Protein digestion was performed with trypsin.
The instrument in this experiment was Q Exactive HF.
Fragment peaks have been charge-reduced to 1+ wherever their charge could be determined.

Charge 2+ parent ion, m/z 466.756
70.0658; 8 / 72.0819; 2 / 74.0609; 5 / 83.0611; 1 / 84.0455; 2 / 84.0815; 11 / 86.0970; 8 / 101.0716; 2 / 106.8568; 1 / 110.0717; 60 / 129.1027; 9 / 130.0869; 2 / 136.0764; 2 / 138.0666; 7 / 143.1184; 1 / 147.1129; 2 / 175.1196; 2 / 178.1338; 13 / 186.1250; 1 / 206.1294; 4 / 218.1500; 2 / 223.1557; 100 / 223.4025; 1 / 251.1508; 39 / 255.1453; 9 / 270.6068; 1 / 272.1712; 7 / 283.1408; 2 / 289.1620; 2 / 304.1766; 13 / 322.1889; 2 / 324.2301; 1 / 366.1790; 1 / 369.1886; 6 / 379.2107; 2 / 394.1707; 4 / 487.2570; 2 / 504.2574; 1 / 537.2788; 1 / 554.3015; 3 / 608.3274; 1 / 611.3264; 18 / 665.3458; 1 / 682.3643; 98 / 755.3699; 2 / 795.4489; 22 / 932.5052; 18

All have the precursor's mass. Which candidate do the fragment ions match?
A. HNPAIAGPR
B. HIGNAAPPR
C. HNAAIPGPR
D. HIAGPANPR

Answer D: HIAGPANPR. Counting the matched b and y ions gives 3 for A, 5 for B, 3 for C and 9 for D.

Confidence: 0.99
Fragment matches:
70.07  immonium P
86.10  immonium L/I
110.07  immonium H
175.12  y1
223.16  a2
251.15  b2
255.15  y2-NH3
272.17  y2
283.14  internal PAN
304.18  b3-H2O
322.19  b3
369.19  y3-NH3
379.21  b4
537.28  y5-NH3
554.30  y5
611.33  y6
682.36  y7
795.45  y8
932.51  precursor